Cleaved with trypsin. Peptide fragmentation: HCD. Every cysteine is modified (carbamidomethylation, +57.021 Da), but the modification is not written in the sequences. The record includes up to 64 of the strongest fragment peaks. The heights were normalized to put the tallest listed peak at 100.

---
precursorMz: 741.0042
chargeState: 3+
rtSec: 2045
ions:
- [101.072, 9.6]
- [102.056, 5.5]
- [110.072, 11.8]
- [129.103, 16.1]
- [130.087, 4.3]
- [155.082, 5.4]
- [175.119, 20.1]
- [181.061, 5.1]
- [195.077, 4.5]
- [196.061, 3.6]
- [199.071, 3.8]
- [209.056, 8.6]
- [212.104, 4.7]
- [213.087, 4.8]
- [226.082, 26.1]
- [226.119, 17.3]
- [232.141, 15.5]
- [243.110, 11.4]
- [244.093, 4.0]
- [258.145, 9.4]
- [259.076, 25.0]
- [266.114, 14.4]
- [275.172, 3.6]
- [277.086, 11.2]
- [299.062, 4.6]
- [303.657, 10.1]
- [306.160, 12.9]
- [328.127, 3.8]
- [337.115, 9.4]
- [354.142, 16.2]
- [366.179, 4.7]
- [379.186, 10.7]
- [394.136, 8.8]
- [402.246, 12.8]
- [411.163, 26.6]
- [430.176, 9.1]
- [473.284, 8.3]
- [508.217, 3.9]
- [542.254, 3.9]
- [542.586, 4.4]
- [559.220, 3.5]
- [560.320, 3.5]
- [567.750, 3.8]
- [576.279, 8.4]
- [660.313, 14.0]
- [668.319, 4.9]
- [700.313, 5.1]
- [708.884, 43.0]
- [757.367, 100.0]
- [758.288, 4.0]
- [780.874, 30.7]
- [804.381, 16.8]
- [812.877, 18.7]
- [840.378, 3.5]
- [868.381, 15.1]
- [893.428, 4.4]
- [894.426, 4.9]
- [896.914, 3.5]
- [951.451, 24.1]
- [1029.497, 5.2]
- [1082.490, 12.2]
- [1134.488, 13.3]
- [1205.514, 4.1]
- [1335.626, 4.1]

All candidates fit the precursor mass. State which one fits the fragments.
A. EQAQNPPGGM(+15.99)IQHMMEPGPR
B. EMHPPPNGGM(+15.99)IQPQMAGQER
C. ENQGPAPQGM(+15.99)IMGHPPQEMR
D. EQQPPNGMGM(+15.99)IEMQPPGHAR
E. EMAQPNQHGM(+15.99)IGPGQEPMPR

C: ENQGPAPQGM(+15.99)IMGHPPQEMR. Matches (b and y ions) = 3 for A, 1 for B, 12 for C, 2 for D and 3 for E.

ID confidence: 98%
Annotated peaks:
101.072  imm Q
102.056  a1
110.072  imm H
155.082  internal GP
175.119  y1
226.082  b2-H2O
226.119  internal PQ
243.110  internal NQ
244.093  b2
306.160  y2
354.142  b3-H2O
379.186  y6^2
411.163  b4-H2O
430.176  internal PQGM(+15.99)
508.217  b5-H2O
660.313  y5
668.319  y12-CH4SO^2
700.313  y12^2
757.367  y6
780.874  y14-CH4SO^2
812.877  y14^2
894.426  y7
896.914  y16^2
951.451  y8
1082.490  y9
1335.626  y12-CH4SO